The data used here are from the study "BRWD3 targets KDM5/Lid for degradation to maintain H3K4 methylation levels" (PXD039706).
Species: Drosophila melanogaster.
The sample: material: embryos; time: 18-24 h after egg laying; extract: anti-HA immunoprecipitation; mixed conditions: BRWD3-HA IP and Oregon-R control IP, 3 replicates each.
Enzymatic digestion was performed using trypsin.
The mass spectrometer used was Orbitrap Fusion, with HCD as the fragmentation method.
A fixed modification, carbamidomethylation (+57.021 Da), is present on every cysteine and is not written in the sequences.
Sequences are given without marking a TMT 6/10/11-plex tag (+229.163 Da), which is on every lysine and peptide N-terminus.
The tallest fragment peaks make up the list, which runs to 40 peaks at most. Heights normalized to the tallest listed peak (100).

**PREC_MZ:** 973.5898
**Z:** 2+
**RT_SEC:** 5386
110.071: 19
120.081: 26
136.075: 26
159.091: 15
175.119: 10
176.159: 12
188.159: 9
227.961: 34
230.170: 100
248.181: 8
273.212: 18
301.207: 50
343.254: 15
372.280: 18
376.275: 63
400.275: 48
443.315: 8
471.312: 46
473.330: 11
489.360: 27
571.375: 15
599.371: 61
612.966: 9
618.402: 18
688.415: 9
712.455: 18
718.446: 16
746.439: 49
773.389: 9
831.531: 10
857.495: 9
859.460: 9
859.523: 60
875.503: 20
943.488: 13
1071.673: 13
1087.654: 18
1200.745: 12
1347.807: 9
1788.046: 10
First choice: AVAQFLLVQEELK
Certainty: 99%
Formula: C85[13C]8H154N18[15N]2O24
Theoretical neutral mass: 1945.1654 Da
Explained intensity: 75%
Precursor neutral mass: 1945.165 Da
Order not fixed by the main ion series: L7-V8, Q9-E10
Assignments:
230.170,tag ion
376.275,y1
599.371,b4
859.523,b6
301.207,b1
746.439,b5
400.275,b2
471.312,b3
489.360,y2
120.081,imm F
875.503,y5
1087.654,y7
618.402,y3
273.212,a1
372.280,a2
718.446,a5
571.375,a4
1071.673,b8
1200.745,y8
831.531,a6
1347.807,y9
857.495,y5-H2O
443.315,a3